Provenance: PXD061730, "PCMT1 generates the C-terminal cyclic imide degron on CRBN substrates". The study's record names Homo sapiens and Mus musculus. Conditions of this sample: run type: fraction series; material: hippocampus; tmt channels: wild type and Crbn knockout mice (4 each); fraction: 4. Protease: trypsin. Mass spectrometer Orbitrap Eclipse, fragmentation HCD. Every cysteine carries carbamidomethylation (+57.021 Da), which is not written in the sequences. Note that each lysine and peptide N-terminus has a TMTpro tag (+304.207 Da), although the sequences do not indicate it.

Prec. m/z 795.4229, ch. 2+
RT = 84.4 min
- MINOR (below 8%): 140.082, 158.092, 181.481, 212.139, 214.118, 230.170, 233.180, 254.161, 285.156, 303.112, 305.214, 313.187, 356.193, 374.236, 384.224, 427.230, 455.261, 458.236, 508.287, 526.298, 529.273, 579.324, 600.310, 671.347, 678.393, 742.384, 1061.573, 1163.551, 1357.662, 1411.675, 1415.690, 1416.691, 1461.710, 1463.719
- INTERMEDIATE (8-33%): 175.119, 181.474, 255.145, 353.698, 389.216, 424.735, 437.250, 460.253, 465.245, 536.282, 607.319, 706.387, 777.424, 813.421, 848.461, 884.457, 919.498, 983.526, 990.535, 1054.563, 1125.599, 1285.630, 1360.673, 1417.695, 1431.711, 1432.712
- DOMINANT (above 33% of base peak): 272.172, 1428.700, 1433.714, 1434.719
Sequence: CAAVAAAAAAGEPR (confidence 99%)
Mods: only the fixed ones
Monoisotopic mass: 1588.8316 Da
Error: -0.2 ppm
Intensity explained: 54%
Cleavages seen: 12 of 13
Stretches of unproven order: G11-E12
Fragment assignments: 175.119 = y1 | 272.172 = y2 | 458.236 = y4 | 529.273 = y5 | 600.310 = y6 | 671.347 = y7 | 742.384 = y8 | 813.421 = y9 | 884.457 = y10 | 983.526 = y11 | 1054.563 = y12 | 1125.599 = y13 | 465.245 = b1 | 536.282 = b2 | 607.319 = b3 | 706.387 = b4 | 777.424 = b5 | 848.461 = b6 | 919.498 = b7 | 990.535 = b8 | 1061.573 = b9 | 158.092 = y1-NH3 | 254.161 = y2-H2O | 255.145 = y2-NH3 | 437.250 = a1 | 508.287 = a2 | 579.324 = a3 | 678.393 = a4 | 214.118 = int AAA | 285.156 = int AAAA | 313.187 = int AAVA | 305.214 = intact tag